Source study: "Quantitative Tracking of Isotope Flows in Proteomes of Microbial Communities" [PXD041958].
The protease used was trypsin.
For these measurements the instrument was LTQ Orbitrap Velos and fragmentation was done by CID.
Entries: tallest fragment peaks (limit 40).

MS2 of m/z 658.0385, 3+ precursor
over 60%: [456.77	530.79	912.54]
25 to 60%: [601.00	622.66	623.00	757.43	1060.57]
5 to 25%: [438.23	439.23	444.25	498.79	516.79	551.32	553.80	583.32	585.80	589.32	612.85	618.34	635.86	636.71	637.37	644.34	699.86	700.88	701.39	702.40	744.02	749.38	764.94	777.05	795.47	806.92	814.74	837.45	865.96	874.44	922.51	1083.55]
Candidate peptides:
- KISN[+0.9840]M[+15.9949]KDLLPILEQ[+0.9840]IAK [high]
Modified residues: deamidation on N4, oxidation on M5 and deamidation on Q14; Elemental formula: C88H154N20O28S; Monoisotopic mass: 1971.0962 Da; Precursor mass error: -1.3 ppm; Share of listed intensity explained: 46%; Bonds covered: 6 of 16; Precursor neutral mass: 1971.094 Da
Fragment matches: 444.25 is b4, 456.77 is y8++, 530.79 is b9++, 589.32 is y5, 635.86 is b11++, 636.71 is p-CH4SO+++, 702.40 is y6, 764.94 is y13++, 865.96 is y15++, 912.54 is y8, 922.51 is y16++, 1060.57 is b9